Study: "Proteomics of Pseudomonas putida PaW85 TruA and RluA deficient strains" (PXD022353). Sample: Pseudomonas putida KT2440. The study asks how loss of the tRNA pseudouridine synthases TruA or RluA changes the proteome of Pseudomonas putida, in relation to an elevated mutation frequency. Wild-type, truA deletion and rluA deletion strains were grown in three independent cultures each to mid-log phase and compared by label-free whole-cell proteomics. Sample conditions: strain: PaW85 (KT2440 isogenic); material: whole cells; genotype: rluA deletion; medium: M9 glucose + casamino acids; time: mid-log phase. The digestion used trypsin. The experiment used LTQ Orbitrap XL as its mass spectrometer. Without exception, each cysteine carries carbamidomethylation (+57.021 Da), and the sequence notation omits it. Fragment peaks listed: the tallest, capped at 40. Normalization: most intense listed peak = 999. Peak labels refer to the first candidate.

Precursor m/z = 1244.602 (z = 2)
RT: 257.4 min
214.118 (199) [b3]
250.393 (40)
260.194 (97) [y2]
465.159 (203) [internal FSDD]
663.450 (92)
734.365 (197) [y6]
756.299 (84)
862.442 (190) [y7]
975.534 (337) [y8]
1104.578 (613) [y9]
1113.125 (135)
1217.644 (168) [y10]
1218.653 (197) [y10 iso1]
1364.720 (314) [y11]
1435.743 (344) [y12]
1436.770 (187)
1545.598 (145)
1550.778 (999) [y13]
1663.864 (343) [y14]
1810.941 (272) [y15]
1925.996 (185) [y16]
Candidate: GGVFSDDFIDAFIELKSEEEIK
Estimated probability: 0.90
Modifications: none; Theoretical neutral mass: 2487.2057 Da; Explained intensity: 87%; Bond coverage: 13 of 21; Protein match: Glutamine synthetase (glnA, Q88CY3); Taxon: Pseudomonas putida; Observed mass: 2487.189 Da